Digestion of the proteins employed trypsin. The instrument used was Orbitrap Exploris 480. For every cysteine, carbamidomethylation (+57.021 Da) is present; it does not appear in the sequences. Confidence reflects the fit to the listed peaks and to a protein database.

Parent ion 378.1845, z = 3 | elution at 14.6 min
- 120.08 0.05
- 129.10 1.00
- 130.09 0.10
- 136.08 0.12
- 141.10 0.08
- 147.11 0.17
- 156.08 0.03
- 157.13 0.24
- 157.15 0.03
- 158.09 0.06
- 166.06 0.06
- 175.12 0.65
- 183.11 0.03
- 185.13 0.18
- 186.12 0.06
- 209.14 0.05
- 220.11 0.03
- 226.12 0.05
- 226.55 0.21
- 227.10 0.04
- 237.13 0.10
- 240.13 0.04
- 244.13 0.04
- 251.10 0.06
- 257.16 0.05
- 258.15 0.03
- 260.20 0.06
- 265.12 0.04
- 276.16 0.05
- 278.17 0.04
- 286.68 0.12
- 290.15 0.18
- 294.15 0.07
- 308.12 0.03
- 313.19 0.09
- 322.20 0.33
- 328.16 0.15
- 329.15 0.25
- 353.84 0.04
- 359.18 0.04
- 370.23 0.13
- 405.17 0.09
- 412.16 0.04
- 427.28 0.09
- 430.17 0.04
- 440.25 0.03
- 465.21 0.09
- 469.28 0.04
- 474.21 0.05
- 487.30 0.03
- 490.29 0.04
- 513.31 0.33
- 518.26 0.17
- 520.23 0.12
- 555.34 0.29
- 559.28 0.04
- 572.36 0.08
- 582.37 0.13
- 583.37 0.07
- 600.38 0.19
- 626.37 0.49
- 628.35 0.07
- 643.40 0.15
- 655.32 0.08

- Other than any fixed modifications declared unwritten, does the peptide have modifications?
  No, none to report.

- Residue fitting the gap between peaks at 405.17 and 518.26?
  The gap comes to 113.09. The residue that fits is leucine or isoleucine (L/I), residue mass 113.08.

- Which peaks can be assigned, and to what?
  [(175.12, "y1 +R"), (290.15, "y2 +D"), (405.17, "y3 +D"), (518.26, "y4 +L"), (655.32, "y5 +H"), (328.16, "y5++"), (474.21, "y7++ +EY"), (359.18, "y8+++ +K"), (186.12, "b2 +GK"), (158.09, "y1-NH3"), (465.21, "y7-H2O++"), (412.16, "internal-EYH-H2O"), (430.17, "internal-EYH"), (136.08, "immonium Y")]

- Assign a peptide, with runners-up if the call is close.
  GKEYHLDDR (near certain, 99%)